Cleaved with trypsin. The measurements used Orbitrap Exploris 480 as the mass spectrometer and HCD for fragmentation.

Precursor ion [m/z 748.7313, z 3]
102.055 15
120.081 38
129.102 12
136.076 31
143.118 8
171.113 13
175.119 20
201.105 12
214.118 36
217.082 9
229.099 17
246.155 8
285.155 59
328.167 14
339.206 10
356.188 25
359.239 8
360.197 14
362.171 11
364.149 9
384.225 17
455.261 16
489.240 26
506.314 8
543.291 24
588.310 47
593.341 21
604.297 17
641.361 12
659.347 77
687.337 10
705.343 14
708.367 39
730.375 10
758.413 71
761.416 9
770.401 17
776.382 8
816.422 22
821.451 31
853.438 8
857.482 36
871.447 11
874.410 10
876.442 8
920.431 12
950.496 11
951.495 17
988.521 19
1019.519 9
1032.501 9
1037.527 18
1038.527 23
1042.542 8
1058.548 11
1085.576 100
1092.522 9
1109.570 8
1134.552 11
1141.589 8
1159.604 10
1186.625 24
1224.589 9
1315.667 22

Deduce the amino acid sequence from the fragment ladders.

Neutral mass 2243.172 Da (precursor m/z 748.7313, 3+).

With water plus a proton (19.018) as the starting point, the y ladder from the C-terminus reads:
y1 175.119: +156.101 = R
y3 360.197: +185.078 = a mass that would fit A + N, or G + Q
y4 489.240: +129.043 = E
y5 588.310: +99.070 = V
y6 659.347: +71.037 = A
y7 758.413: +99.066 = V
y8 857.482: +99.069 = V
y9 988.521: +131.039 = M
y10 1085.576: +97.055 = P
y11 1186.625: +101.049 = T
y12 1315.667: +129.042 = E
The whole peptide (MH+) lies 928.51 above the last y ion, matching a gap, left open

b ladder (N-terminus first), start = proton (1.007):
b2 214.118: +213.111 = a mass that would fit G + R, or N + V
b3 285.155: +71.037 = A
b4 384.225: +99.070 = V
b5 455.261: +71.036 = A
b ion 816.422: +361.161 = a gap, left open
b ion 1058.548: +242.126 = a mass that would fit E + L/I, or K + N
b ion 1159.604: +101.056 = T

From b 816.422, y 1315.667 and the neutral mass: 113.10 = L/I

Result: <213.111>AVA<361.161>LETPMVVAVE<185.078>R, incomplete where a mass is shown. Leu and Ile weigh the same, so both are written L.

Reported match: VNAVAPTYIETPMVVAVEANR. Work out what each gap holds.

The gap of 213.111 is VN, calculated 213.111.
The gap of 361.161 is PTY, calculated 361.164.
The gap of 185.078 is AN, calculated 185.080.
Peptide mass: 2243.162 Da (calculated).

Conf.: 99%
Interpreted peaks: 102.055 immonium E, 136.076 immonium Y, 143.118 internal AV-CO, 171.113 internal AV, 175.119 y1, 201.105 internal PM-CO, 214.118 b2, 229.099 internal PM, 285.155 b3, 328.167 internal PMV, 360.197 y3, 362.171 internal PTY, 384.225 b4, 455.261 b5, 489.240 y4, 543.291 y10++, 588.310 y5, 604.297 internal PTYIE, 659.347 y6, 705.343 internal PTYIET, 758.413 y7, 816.422 b8, 857.482 y8, 988.521 y9, 1058.548 b10, 1085.576 y10, 1141.589 b11-H2O, 1159.604 b11, 1186.625 y11, 1315.667 y12